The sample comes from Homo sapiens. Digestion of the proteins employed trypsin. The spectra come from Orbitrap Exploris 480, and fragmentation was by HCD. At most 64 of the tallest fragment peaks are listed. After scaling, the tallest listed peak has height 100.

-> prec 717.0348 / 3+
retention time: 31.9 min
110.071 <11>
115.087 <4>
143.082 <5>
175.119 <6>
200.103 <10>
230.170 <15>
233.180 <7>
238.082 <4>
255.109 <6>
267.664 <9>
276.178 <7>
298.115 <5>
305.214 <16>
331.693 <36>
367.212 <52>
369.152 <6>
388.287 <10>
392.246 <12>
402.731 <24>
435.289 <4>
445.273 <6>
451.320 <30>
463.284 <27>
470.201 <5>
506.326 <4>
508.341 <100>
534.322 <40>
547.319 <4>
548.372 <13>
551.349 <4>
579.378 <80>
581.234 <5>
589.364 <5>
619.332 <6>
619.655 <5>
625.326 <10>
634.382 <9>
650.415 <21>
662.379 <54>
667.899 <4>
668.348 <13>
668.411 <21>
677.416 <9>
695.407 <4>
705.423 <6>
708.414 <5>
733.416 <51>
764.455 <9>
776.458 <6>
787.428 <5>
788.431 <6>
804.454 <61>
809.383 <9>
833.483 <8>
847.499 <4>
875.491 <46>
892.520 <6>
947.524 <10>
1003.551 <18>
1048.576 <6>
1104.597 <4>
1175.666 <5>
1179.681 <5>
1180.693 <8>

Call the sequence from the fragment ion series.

The precursor at m/z 717.0348, charge 3+, has a neutral mass of 2148.083 Da.

y ladder, read from the C-terminal end, beginning with water plus a proton (19.018):
y1 451.320: +432.302 = K(+304.21)
y2 508.341: +57.021 = G
y3 579.378: +71.037 = A
y4 650.415: +71.037 = A
y5 764.455: +114.040 = N
Last y -> MH+ (whole peptide): 1384.63 = a gap of unknown composition

b ions: N-terminus first, starting mass one proton (1.007):
b1 392.246: +391.239 = S with the terminal +304.21
b2 463.284: +71.038 = A
b3 534.322: +71.038 = A
b4 662.379: +128.057 = Q
b5 733.416: +71.037 = A
b6 804.454: +71.038 = A
b7 875.491: +71.037 = A
b8 1003.551: +128.060 = Q
b9 1104.597: +101.046 = T

b 1104.597 plus y 764.455 differs from the neutral mass plus two protons by 281.05 = a gap of unknown composition

Partial sequence: (tmtpro)-SAAQAAAQT[281.05 Da]NAAGK(tmtpro).

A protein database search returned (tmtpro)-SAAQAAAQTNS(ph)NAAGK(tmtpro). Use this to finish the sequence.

281.05 Da is NS(ph), whose residues add up to 281.041.
The whole peptide comes to 2148.082 Da, against 2148.083 measured.

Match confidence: 0.99
Ion assignments: 115.087 is internal-AA-CO, 143.082 is internal-AA, 200.103 is internal-AQ, 305.214 is whole tag, 392.246 is b1, 435.289 is a2, 445.273 is b2-H2O, 451.320 is y1, 463.284 is b2, 506.326 is a3, 508.341 is y2, 534.322 is b3, 579.378 is y3, 634.382 is a4, 650.415 is y4, 662.379 is b4, 705.423 is a5, 733.416 is b5, 764.455 is y5, 776.458 is a6, 787.428 is b6-NH3, 804.454 is b6, 833.483 is y6-H3PO4, 847.499 is a7, 875.491 is b7, 947.524 is y7-H3PO4, 1003.551 is b8, 1048.576 is y8-H3PO4, 1104.597 is b9